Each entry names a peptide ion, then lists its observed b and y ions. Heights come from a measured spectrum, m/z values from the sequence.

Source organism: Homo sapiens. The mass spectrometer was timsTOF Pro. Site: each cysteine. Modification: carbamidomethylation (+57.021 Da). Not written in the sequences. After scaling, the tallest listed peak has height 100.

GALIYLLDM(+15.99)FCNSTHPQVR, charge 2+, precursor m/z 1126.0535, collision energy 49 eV
242.150	38 [b3]
274.187	47 [y2]
355.234	40 [b4]
499.299	100 [y4]
518.297	78 [b5]
631.381	35 [b6]
636.358	49 [y5]
737.405	34 [y6]
744.465	55 [b7]
824.437	41 [y7]
938.480	16 [y8]
1006.528	19 [b9]
1153.596	30 [b10]
1245.579	26 [y10]
1392.615	22 [y11]
1507.642	7 [y12]

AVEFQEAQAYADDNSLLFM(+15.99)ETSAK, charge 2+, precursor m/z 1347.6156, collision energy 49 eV
305.182	56 [y3]
406.230	61 [y4]
447.224	42 [b4]
535.272	65 [y5]
575.282	11 [b5]
682.308	93 [y6]
704.325	43 [b6]
775.362	56 [b7]
829.376	36 [y7]
903.421	45 [b8]
942.460	33 [y8]
974.458	53 [b9]
1055.544	100 [y9]
1137.521	64 [b10]
1142.576	27 [y10]
1208.558	76 [b11]
1256.619	23 [y11]
1371.646	11 [y12]
1486.673	27 [y13]
1552.655	11 [b14]
1557.710	29 [y14]

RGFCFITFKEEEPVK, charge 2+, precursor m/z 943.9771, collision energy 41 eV
343.234	46 [y3]
472.277	87 [y4]
521.229	100 [b4]
601.319	84 [y5]
730.362	80 [y6]
781.381	65 [b6]
858.457	67 [y7]
1005.525	49 [y8]
1157.592	54 [b9]
1286.635	35 [b10]
1415.678	58 [b11]

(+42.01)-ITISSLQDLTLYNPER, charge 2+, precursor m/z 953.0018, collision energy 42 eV
257.150	46 [b2]
304.162	40 [y2]
370.234	49 [b3]
401.214	100 [y3]
457.266	37 [b4]
515.257	46 [y4]
544.298	37 [b5]
657.382	38 [b6]
678.321	54 [y5]
785.440	26 [b7]
791.405	46 [y6]
892.452	17 [y7]
900.467	50 [b8]
1005.536	34 [y8]
1013.551	43 [b9]
1114.599	19 [b10]
1120.563	8 [y9]
1227.683	17 [b11]
1248.622	47 [y10]
1361.706	28 [y11]
1448.738	38 [y12]
1535.770	18 [y13]

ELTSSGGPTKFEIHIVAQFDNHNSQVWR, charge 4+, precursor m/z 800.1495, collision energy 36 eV
243.134	83 [b2]
344.182	67 [b3]
361.198	55 [y2]
463.733	54 [y7²⁺]
520.755	49 [y8²⁺]
553.280	32 [b11²⁺]
578.268	41 [y9²⁺]
617.801	46 [b12²⁺]
651.802	20 [y10²⁺]
675.357	50 [y5]
715.832	49 [y11²⁺]
742.873	100 [b14²⁺]
789.400	47 [y6]
799.415	39 [b15²⁺]
800.884	44 [y13²⁺]
848.949	20 [b16²⁺]
857.426	31 [y14²⁺]
884.467	26 [b17²⁺]
926.459	36 [y7]
958.484	32 [b10]
1040.502	75 [y8]
1047.019	40 [y17²⁺]
1079.544	36 [b20²⁺]
1136.566	44 [b21²⁺]
1155.529	19 [y9]
1234.595	27 [b12]
1283.651	17 [y21²⁺]
1430.656	16 [y11]

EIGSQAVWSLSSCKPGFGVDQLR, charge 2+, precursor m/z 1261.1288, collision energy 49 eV
416.262	91 [y3]
586.283	100 [b6]
685.352	76 [b7]
871.431	79 [b8]
891.468	15 [y8]
988.521	15 [y9]
1116.616	43 [y10]
1450.711	60 [y13]

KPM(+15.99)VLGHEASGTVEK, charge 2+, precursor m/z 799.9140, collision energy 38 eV
276.155	95 [y2]
373.190	72 [b3]
375.224	12 [y3]
533.293	100 [y5]
585.343	74 [b5]
620.325	54 [y6]
642.364	64 [b6]
691.362	58 [y7]
908.466	32 [b8]
957.464	41 [y9]
1014.485	46 [y10]
1066.535	12 [b10]
1127.569	46 [y11]
1224.604	32 [b12]
1226.638	60 [y12]
1470.726	58 [y14]

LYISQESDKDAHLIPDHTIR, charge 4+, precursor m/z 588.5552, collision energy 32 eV
277.155	16 [b2]
288.203	9 [y2]
369.698	16 [y6²⁺]
389.251	15 [y3]
390.239	26 [b3]
426.240	12 [y7²⁺]
477.271	10 [b4]
526.310	52 [y4]
551.312	10 [y9²⁺]
586.830	24 [y10²⁺]
590.280	12 [b10²⁺]
641.337	11 [y5]
644.344	13 [y11²⁺]
694.328	12 [b12²⁺]
708.391	20 [y12²⁺]
734.372	6 [b6]
738.389	100 [y6]
765.905	15 [y13²⁺]
809.421	10 [y14²⁺]
851.473	28 [y7]
873.942	23 [y15²⁺]
937.971	12 [y16²⁺]
964.557	23 [y8]
981.487	20 [y17²⁺]
981.981	17 [b17²⁺]
1172.653	9 [y10]
1250.590	2 [b11]
1287.680	16 [y11]

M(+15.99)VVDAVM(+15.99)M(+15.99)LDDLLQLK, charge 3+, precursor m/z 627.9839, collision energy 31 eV
260.197	42 [y2]
346.180	64 [b3]
388.255	67 [y3]
461.206	55 [b4]
501.340	100 [y4]
532.244	57 [b5]
552.802	58 [y9²⁺]
614.424	67 [y5]
626.320	61 [y10²⁺]
631.312	20 [b6]
729.451	28 [y6]
778.347	50 [b7]
818.420	11 [y14²⁺]
844.477	52 [y7]
925.383	12 [b8]
957.562	9 [y8]
1104.597	53 [y9]